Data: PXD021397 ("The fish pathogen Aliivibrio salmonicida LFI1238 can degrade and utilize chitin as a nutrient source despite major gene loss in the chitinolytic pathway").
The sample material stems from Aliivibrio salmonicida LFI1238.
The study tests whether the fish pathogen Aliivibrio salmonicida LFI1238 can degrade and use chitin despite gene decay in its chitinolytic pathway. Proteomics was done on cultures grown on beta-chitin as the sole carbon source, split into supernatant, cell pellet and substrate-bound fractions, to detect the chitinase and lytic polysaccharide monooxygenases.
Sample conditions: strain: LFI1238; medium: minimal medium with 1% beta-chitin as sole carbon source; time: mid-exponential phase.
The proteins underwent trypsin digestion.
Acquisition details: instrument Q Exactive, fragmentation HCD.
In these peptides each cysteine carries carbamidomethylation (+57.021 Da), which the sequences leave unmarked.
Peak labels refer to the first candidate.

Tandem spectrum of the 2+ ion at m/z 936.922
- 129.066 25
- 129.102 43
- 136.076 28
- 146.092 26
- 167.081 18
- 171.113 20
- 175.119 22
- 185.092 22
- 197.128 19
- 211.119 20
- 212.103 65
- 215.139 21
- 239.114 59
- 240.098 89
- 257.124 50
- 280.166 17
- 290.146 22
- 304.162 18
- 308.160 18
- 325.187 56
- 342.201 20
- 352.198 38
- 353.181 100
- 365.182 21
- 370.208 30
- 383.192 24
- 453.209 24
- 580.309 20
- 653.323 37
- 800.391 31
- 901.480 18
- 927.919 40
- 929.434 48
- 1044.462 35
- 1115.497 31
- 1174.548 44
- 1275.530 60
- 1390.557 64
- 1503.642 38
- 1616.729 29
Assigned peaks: 136.08 imm(Y), 239.11 b2-H2O, 240.10 b2-NH3, 257.12 b2, 290.15 y2, 342.20 internal-LLD, 352.20 b3-H2O, 353.18 b3-NH3, 370.21 b3, 453.21 y3, 580.31 b5-H2O, 653.32 y5, 800.39 y6, 927.92 precursor-H2O 2+, 929.43 y7, 1044.46 y8, 1115.50 y9, 1275.53 y10, 1390.56 y11, 1503.64 y12, 1616.73 y13
Best candidate: QQLLDCADEFSLYRD
Match confidence: 0.99
Lower-ranked matches: -
PTMs: only the fixed ones
Explained intensity: 63%
Cleavages seen: 11 of 14
Species: Aliivibrio salmonicida
Neutral mass: 1871.829 Da